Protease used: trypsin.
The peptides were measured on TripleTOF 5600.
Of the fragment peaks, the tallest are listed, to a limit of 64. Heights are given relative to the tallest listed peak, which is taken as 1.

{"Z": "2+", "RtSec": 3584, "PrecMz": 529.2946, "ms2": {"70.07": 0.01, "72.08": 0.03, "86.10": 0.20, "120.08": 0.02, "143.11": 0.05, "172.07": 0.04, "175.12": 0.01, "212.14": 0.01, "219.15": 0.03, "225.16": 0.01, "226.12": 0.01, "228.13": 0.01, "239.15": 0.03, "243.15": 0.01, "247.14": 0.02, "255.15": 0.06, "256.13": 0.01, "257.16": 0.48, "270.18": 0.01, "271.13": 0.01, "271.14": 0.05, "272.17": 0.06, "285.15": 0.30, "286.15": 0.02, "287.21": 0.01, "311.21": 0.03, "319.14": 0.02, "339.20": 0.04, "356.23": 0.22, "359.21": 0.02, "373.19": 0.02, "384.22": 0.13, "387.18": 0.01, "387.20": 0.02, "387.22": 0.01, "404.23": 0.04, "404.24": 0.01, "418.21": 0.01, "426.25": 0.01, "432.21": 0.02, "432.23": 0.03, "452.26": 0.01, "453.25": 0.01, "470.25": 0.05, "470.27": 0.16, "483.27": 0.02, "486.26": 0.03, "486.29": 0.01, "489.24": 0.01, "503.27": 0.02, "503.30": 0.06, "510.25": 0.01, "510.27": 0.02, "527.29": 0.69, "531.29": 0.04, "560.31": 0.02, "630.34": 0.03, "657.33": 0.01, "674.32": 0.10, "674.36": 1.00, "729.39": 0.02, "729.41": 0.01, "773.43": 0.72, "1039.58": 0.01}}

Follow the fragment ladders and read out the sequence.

Precursor m/z 529.2946 at 2+ works out to 1056.575 Da neutral mass.

y series (read from the C-terminus; start 19.018, water plus a proton):
y1 175.12: +156.10 = R
y2 272.17: +97.05 = P
y4 470.27: +198.10 = possibly P + T
y5 527.29: +57.02 = G
y6 674.36: +147.07 = F
y7 773.43: +99.07 = V
Last y -> MH+ (whole peptide): 284.15 = possibly Q + R

Starting from a proton (1.007), the b series reads from the N-terminus:
b(n) 172.07: +171.06 = possibly G + N
b(n) 285.15: +113.08 = L/I
b(n) 384.22: +99.07 = V
b(n) 531.29: +147.07 = F

Together the steps give [gap 171.06]LVFG[gap 198.10]PR, with each open stretch written as its mass. Read L as L or I.

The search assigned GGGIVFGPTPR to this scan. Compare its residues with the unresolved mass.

GGG accounts for the 171.06 gap (calc. 171.064).
PT accounts for the 198.10 gap (calc. 198.100).
Peptide mass: 1056.572 Da (calculated).

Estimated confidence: 0.99
Peak annotations:
ion	m/z
imm. P	70.07
imm. V	72.08
imm. L/I	86.10
imm. F	120.08
b3	172.07
y1	175.12
int(VF-CO)	219.15
int(GGI)	228.13
int(VF)	247.14
y2-NH3	255.15
int(GPT)	256.13
a4	257.16
int(GIV)	270.18
y2	272.17
b4	285.15
a5	356.23
b5	384.22
y7^2+	387.22
y4-H2O	452.26
y4-NH3	453.25
y4	470.27
a6	503.30
y5-NH3	510.27
y5	527.29
b6	531.29
y6-NH3	657.33
y6	674.36
y7	773.43